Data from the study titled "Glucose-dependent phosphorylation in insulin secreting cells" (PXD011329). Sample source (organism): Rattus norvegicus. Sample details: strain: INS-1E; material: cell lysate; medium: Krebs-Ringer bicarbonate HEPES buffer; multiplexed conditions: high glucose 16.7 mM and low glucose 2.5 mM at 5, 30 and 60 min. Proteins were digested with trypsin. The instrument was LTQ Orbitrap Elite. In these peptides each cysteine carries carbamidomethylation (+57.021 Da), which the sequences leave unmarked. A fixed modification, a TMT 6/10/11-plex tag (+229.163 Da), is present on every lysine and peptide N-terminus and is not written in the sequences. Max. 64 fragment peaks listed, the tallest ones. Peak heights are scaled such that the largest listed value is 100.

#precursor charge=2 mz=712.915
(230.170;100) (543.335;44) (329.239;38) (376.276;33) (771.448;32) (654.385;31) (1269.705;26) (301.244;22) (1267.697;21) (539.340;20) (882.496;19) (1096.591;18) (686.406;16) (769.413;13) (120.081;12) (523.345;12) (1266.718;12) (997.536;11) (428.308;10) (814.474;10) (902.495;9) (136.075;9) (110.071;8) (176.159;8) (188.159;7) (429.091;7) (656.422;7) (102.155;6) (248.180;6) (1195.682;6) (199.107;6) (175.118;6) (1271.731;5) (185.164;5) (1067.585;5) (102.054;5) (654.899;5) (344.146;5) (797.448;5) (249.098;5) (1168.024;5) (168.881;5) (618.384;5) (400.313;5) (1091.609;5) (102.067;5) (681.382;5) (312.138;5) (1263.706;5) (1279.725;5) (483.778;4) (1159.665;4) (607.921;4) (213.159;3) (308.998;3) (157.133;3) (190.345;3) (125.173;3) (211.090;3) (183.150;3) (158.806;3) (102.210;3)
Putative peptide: VVDLDMFK
Confidence: very strong, 99%
Other contenders: nothing close
Mods: only the fixed ones; Chemical formula: C60[13C]8H111N11[15N]2O17S; Share of listed intensity explained: 57%; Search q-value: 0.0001; Neutral mass: 1423.815 Da; Residues the ladder does not order: none
What each peak is:
* 120.081 = Imm-F
* 230.170 = cleaved tag
* 301.244 = a1
* 329.239 = b1
* 344.146 = internal DLD
* 376.276 = y1
* 400.313 = a2
* 428.308 = b2
* 523.345 = y2
* 543.335 = b3
* 654.385 = y3
* 656.422 = b4
* 769.413 = y4
* 771.448 = b5
* 882.496 = y5
* 902.495 = b6
* 1096.591 = y7